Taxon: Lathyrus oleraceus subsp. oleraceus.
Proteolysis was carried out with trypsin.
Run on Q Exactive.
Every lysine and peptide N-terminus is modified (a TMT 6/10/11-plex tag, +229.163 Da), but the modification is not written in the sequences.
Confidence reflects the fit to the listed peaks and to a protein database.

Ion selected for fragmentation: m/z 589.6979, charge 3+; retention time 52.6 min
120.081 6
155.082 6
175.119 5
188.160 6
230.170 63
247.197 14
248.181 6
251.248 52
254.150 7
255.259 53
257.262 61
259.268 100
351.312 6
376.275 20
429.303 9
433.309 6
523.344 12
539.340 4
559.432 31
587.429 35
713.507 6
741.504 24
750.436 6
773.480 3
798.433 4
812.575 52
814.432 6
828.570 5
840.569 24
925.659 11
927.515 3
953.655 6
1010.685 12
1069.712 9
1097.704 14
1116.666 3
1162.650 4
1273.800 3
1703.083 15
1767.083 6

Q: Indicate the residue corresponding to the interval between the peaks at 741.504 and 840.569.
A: Subtraction gives 99.065, which matches the residue mass of valine (V) (99.068).

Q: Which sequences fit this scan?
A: KPGVIGSM[Oxidation]FK, 99%

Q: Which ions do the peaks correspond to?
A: y1 = 376.275, y2 = 523.344, y5 = 814.432, y6 = 927.515, b1 = 587.429, b3 = 741.504, b4 = 840.569, b5 = 953.655, b6 = 1010.685, b7 = 1097.704, y5-CH4SO = 750.436, y9-CH4SO = 1116.666, y9-H2O = 1162.650, a1 = 559.432, a3 = 713.507, a4 = 812.575, a5 = 925.659, a7 = 1069.712, p = 1767.083, int PGV = 254.150, imm F = 120.081, whole tag = 230.170

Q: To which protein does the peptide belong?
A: Late embryogenesis abundant protein ECP63-like domain-containing protein (KIW84_031478, A0A9D4XRX4, Pisum sativum), residues 77 to 86.

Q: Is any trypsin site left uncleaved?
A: The peptide contains none.

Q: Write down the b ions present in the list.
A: b1, b3, b4, b5, b6 and b7.